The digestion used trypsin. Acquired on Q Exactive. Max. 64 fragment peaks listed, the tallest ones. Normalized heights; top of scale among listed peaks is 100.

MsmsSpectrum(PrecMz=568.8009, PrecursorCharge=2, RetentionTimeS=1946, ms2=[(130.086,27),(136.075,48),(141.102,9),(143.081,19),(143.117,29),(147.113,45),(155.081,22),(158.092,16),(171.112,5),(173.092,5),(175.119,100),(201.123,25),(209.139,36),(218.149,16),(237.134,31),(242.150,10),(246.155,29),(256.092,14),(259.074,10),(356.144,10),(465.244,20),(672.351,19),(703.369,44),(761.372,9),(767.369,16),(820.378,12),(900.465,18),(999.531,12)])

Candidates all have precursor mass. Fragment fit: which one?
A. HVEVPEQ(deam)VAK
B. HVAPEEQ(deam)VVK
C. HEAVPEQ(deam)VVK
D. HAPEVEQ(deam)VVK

Final answer: A, HVEVPEQ(deam)VAK. How many b and y ions match? 8 for A, 4 for B, 2 for C and 2 for D.

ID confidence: high
Interpreted peaks: y1+ +K = 147.113 | y2+ +A = 218.149 | y6+ = 672.351 | y8+ +EV = 900.465 | y9+ +V = 999.531 | b2+ +HV = 237.134 | b4+ +EV = 465.244 | b7+ +PEQ(deam) = 820.378 | y1-NH3+ = 130.086 | y2-NH3+ = 201.123 | a2+ = 209.139 | int PEQ(deam) = 356.144